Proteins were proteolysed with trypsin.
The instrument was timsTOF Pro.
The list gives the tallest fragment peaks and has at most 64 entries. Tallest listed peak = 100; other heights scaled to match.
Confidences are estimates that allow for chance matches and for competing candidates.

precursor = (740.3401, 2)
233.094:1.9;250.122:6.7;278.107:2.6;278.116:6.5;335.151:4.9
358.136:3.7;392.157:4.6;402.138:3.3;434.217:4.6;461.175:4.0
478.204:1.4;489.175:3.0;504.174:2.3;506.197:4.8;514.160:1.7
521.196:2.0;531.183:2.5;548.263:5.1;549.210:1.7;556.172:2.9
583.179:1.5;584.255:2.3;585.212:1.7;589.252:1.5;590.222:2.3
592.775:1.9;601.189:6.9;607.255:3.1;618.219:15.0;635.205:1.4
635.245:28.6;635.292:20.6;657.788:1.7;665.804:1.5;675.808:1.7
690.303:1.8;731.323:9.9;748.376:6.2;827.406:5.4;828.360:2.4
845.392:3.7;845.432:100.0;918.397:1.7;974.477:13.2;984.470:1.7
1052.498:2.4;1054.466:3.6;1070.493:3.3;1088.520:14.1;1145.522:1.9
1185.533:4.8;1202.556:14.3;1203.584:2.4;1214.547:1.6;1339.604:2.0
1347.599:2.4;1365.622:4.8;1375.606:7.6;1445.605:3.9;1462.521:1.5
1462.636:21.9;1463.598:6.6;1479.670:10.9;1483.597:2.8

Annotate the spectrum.
y2	335.151
y3	434.217
y4	548.263
y5	635.292
y6	748.376
y7	845.432
y8	974.477
y9	1088.520
y10	1202.556
y11	1365.622
b2	278.116
b3	392.157
b4	506.197
b5	635.245
b7	845.392
b10	1145.522
y7-H2O	827.406
y9-H2O	1070.493
y10-NH3	1185.533
y10-H2O++	592.775
y11-H2O	1347.599
b4-NH3	489.175
b5-NH3	618.219
b7-NH3	828.360
a2	250.122
a4	478.204
p-H2O++	731.323
p	1479.670
internal NNE	358.136
internal YNNE	521.196

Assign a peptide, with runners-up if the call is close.
NYNNEPISNVC[Carbamidomethyl]R
Probability correct: 0.99
Other possibilities: nothing close